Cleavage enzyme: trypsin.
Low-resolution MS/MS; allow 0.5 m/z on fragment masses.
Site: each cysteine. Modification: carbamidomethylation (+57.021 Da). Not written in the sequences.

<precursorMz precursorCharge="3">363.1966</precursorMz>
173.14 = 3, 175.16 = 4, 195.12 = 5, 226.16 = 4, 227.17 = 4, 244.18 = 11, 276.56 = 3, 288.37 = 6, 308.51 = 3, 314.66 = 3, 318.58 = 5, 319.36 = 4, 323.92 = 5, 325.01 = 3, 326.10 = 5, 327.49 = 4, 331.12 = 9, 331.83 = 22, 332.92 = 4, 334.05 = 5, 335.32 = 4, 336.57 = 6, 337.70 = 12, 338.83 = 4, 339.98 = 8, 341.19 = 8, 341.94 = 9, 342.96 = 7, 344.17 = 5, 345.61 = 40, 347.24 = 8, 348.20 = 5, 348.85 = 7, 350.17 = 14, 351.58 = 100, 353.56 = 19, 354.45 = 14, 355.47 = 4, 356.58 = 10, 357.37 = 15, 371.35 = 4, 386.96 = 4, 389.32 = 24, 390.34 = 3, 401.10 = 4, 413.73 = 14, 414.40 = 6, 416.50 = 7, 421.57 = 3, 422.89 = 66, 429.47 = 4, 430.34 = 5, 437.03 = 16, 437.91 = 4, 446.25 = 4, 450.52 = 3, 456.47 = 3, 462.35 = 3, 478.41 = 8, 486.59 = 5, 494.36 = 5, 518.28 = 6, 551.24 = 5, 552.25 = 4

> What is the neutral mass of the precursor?
1086.568 Da [(m/z − 1.00728) × 3].

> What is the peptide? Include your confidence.
1. DQKPTETLR, 99%

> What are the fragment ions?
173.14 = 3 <?>, 175.16 = 4 <y1>, 195.12 = 5 <?>, 226.16 = 4 <?>, 227.17 = 4 <?>, 244.18 = 11 <b2>, 276.56 = 3 <?>, 288.37 = 6 <y2>, 308.51 = 3 <?>, 314.66 = 3 <?>, 318.58 = 5 <?>, 319.36 = 4 <?>, 323.92 = 5 <?>, 325.01 = 3 <?>, 326.10 = 5 <?>, 327.49 = 4 <?>, 331.12 = 9 <?>, 331.83 = 22 <?>, 332.92 = 4 <?>, 334.05 = 5 <?>, 335.32 = 4 <?>, 336.57 = 6 <?>, 337.70 = 12 <?>, 338.83 = 4 <?>, 339.98 = 8 <?>, 341.19 = 8 <b6-H2O^2>, 341.94 = 9 <?>, 342.96 = 7 <?>, 344.17 = 5 <?>, 345.61 = 40 <?>, 347.24 = 8 <?>, 348.20 = 5 <?>, 348.85 = 7 <?>, 350.17 = 14 <?>, 351.58 = 100 <?>, 353.56 = 19 <?>, 354.45 = 14 <?>, 355.47 = 4 <?>, 356.58 = 10 <?>, 357.37 = 15 <prec-H2O^3>, 371.35 = 4 <?>, 386.96 = 4 <?>, 389.32 = 24 <y3>, 390.34 = 3 <y3 isotope>, 401.10 = 4 <?>, 413.73 = 14 <?>, 414.40 = 6 <?>, 416.50 = 7 <?>, 421.57 = 3 <?>, 422.89 = 66 <y7^2>, 429.47 = 4 <?>, 430.34 = 5 <?>, 437.03 = 16 <?>, 437.91 = 4 <?>, 446.25 = 4 <?>, 450.52 = 3 <?>, 456.47 = 3 <?>, 462.35 = 3 <?>, 478.41 = 8 <?>, 486.59 = 5 <?>, 494.36 = 5 <?>, 518.28 = 6 <y4>, 551.24 = 5 <?>, 552.25 = 4 <?>

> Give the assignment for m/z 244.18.
At m/z 244.18 the ion is b2, which denotes the first 2 residues (DQ), charge 1+.

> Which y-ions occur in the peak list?
y1, y2, y3, y4 and y7.